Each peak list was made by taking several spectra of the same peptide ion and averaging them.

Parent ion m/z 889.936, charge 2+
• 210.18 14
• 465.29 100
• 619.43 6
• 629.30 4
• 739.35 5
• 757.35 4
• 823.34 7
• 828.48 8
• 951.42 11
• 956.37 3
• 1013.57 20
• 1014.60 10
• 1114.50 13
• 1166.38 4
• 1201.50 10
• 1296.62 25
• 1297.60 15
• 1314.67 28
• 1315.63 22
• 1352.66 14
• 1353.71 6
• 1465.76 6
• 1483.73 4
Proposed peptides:
#1 SPELDSHGQYSL[Label:13C(6)]PASGK: 0.99
Formula: C70[13C]6H117N21O28; Share of listed intensity explained: 34%; Cleavages seen: 9 of 16; From protein: Inhibitor of g-type lysozyme (pliG, P76002); Residues the ladder does not order: S1-E3, L12-K17
Fragment assignments:
828.48	y8
1013.57	y10
619.43	y12++
1352.66	y13
1465.76	y14
629.30	b6
823.34	b8
951.42	b9
1114.50	b10
1201.50	b11
1014.60	y10 isotope
1353.71	y13 isotope

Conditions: Species: Escherichia coli. The fragmentation method was HCD. Low-resolution MS/MS; allow 0.5 m/z on fragment masses.